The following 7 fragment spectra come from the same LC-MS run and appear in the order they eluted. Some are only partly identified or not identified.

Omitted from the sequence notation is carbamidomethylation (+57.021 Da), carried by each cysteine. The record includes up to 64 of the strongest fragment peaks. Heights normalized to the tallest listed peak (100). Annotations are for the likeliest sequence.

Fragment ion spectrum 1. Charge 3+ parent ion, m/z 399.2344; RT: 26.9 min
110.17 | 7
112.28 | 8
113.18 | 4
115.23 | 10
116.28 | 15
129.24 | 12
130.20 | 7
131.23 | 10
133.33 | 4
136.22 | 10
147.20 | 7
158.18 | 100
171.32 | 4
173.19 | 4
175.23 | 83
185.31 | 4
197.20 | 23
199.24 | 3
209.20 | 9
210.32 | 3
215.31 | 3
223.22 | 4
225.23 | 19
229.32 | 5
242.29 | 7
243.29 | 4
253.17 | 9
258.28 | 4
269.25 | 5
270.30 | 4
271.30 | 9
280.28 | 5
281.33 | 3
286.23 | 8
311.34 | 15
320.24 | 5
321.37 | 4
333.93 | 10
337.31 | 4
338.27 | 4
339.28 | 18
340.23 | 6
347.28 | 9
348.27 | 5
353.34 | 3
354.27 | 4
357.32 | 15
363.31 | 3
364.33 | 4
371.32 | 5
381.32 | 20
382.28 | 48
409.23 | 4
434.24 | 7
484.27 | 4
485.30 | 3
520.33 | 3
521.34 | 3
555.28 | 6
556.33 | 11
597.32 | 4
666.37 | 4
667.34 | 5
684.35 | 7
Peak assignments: nothing assigned
First choice: no peptide assigned

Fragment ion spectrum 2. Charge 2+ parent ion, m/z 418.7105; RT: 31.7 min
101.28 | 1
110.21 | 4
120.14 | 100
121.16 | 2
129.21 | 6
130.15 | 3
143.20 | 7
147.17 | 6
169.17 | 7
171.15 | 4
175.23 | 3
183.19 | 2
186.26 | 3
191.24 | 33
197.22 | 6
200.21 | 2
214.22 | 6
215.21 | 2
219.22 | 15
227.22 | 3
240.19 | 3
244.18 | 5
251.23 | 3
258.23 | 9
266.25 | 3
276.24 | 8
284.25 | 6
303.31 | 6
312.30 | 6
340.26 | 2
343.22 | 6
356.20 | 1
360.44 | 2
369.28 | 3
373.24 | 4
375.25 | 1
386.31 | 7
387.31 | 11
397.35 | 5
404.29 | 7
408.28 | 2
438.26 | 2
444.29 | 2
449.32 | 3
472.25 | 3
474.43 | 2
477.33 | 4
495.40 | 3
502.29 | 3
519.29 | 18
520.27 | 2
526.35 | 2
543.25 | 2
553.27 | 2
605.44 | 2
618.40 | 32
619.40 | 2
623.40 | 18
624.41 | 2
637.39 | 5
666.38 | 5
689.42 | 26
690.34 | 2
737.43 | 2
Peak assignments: 129.21 = y1-H2O; 147.17 = y1; 191.24 = a2; 219.22 = b2; 258.23 = y2-H2O; 276.24 = y2; 386.31 = y3-H2O; 387.31 = y3-NH3; 404.29 = y3; 502.29 = y4-NH3; 519.29 = y4; 520.27 = y4 iso1; 618.40 = y5; 619.40 = y5 iso1; 689.42 = y6
First choice: FAVDQEK
P(correct): 0.98
Close rivals: nothing close
Bonds covered: 6 of 6 | Residues whose order the peaks leave open: none

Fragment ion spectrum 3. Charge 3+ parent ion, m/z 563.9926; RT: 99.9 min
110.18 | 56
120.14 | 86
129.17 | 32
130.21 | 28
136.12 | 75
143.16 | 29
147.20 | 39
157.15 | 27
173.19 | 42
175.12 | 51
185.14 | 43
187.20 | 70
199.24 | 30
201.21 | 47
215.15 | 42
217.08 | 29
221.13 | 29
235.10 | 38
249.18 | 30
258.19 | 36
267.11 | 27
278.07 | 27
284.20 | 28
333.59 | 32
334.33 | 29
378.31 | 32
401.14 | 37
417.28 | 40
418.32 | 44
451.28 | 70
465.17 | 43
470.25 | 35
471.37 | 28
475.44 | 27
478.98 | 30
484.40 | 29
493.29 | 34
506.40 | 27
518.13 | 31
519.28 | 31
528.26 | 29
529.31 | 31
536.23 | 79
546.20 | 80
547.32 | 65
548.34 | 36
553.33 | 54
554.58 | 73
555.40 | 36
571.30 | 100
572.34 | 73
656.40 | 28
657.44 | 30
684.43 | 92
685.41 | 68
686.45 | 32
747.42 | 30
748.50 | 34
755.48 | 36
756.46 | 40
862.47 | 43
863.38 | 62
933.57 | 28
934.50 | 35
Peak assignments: nothing assigned
First choice: unidentified

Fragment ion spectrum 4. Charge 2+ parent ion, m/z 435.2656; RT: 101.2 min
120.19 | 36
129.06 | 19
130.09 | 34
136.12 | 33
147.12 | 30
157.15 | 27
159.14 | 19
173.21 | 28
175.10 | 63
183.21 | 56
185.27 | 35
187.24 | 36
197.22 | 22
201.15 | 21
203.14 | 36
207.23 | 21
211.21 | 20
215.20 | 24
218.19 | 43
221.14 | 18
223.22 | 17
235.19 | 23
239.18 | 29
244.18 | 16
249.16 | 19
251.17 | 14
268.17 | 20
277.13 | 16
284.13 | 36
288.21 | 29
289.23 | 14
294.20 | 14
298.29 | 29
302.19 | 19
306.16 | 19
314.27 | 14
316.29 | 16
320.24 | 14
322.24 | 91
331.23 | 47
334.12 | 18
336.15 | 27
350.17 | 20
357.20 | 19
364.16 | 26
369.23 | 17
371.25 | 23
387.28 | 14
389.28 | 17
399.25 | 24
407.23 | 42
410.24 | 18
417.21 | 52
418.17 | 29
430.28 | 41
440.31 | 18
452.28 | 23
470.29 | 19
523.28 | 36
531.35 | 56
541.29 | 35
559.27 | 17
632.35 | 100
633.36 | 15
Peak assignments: nothing assigned
First choice: unassigned

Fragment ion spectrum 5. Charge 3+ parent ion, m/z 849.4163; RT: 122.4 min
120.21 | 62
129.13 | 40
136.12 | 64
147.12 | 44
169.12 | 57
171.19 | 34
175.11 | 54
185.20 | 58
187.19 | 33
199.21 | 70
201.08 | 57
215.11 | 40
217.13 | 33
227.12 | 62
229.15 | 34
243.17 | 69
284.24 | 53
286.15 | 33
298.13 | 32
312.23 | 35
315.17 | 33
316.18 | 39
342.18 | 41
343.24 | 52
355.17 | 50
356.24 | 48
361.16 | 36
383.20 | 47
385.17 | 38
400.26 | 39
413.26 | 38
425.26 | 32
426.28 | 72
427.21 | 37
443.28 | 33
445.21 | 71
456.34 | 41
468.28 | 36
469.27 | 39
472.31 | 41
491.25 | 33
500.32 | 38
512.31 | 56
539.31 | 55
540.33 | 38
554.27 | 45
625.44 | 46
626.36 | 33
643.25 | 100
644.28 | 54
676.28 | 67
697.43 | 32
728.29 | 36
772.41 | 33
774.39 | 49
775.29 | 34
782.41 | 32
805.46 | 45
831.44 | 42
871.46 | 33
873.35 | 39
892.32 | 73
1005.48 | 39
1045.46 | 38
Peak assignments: nothing assigned
First choice: none found

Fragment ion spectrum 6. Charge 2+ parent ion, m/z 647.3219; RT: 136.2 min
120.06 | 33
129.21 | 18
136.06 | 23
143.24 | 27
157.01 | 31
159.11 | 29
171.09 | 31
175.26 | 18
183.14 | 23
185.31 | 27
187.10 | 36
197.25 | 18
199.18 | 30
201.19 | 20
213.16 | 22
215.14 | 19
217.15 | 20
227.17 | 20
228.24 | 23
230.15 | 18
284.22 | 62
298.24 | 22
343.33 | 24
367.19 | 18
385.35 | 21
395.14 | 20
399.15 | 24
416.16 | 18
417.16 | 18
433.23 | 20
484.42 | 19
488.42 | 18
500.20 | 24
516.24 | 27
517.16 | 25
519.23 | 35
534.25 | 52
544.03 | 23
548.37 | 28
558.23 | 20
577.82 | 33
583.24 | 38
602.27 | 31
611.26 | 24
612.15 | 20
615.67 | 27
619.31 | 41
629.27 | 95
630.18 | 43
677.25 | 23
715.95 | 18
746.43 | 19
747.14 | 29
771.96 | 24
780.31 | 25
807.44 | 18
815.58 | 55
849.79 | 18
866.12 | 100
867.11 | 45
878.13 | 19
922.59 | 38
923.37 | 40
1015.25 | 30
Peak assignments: nothing assigned
First choice: no confident match

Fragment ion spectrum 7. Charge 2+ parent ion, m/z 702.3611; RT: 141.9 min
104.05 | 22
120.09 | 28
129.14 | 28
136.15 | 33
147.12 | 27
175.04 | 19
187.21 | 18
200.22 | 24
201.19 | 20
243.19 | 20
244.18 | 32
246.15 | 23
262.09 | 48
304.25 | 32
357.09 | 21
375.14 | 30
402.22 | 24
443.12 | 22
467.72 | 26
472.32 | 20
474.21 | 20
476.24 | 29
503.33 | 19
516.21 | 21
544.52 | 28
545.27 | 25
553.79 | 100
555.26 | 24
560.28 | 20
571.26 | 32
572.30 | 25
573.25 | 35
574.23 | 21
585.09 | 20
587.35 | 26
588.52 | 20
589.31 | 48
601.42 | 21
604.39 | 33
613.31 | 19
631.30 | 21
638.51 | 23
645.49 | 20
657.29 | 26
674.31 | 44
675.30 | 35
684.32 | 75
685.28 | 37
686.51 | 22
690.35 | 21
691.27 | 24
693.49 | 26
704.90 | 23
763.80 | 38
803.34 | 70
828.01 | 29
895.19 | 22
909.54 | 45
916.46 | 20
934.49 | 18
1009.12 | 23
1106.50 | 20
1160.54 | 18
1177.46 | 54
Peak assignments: 120.09 = imm F; 129.14 = a1 or y1-H2O; 147.12 = y1; 304.25 = b2; 357.09 = b3-H2O or y3-H2O; 375.14 = y3 or b3; 474.21 = y4 or b4; 571.26 = y5; 693.49 = p-H2O^2
First choice: RFAVEDDPVVEK
P(correct): 0.30
Close rivals: nothing close

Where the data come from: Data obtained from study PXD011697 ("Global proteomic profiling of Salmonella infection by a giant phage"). Derived from Salmonella phage SPN3US. enzyme=trypsin. For these measurements the instrument was Orbitrap Fusion Lumos. Fragment masses are of low resolution, good to about 0.5 m/z.